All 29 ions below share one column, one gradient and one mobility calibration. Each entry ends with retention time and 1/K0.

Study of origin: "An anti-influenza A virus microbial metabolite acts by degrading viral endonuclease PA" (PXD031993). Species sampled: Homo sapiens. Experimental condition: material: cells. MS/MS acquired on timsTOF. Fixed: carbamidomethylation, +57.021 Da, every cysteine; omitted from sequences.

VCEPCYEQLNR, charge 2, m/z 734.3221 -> 1/K0 0.991, RT 24.5 min
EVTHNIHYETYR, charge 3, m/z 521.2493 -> 1/K0 0.834, RT 12.8 min
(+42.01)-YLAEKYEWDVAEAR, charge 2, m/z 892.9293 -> 1/K0 1.110, RT 55.0 min
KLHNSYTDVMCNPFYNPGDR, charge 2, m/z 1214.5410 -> 1/K0 1.314, RT 46.4 min
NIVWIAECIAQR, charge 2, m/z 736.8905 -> 1/K0 1.042, RT 70.2 min
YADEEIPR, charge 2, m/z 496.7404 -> 1/K0 0.840, RT 18.1 min
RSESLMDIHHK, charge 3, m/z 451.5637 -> 1/K0 0.777, RT 8.7 min
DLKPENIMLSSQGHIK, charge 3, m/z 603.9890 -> 1/K0 0.925, RT 37.8 min
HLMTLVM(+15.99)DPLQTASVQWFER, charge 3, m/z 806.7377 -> 1/K0 0.962, RT 79.3 min
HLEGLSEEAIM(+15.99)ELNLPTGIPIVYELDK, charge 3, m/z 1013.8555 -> 1/K0 1.043, RT 85.8 min
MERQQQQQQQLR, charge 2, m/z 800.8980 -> 1/K0 1.043, RT 10.9 min
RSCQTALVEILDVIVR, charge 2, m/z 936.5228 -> 1/K0 1.159, RT 84.9 min
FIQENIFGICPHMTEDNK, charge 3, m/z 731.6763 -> 1/K0 0.905, RT 59.2 min
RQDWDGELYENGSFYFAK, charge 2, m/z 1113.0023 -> 1/K0 1.267, RT 59.8 min
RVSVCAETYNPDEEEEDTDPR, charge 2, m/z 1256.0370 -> 1/K0 1.257, RT 24.5 min
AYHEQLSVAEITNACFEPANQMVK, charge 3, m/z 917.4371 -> 1/K0 1.017, RT 59.0 min
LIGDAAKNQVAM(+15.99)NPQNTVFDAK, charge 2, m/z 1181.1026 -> 1/K0 1.279, RT 56.8 min
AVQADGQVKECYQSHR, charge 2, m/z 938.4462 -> 1/K0 1.185, RT 7.9 min
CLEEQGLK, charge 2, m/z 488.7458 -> 1/K0 0.837, RT 13.8 min
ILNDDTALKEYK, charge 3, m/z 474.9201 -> 1/K0 0.817, RT 25.8 min
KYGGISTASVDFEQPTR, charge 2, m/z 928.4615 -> 1/K0 1.129, RT 35.3 min
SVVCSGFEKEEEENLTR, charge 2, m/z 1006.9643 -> 1/K0 1.142, RT 32.6 min
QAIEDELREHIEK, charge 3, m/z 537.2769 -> 1/K0 0.810, RT 34.3 min
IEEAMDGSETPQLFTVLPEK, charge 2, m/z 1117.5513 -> 1/K0 1.225, RT 70.1 min
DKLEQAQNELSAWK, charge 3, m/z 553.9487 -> 1/K0 0.820, RT 41.9 min
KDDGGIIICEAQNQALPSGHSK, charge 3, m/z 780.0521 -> 1/K0 0.917, RT 33.2 min
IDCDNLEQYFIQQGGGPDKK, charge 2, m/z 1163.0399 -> 1/K0 1.238, RT 54.4 min
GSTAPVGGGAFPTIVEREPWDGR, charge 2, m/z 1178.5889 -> 1/K0 1.294, RT 58.6 min
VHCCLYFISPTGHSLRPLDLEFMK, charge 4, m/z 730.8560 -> 1/K0 0.962, RT 68.4 min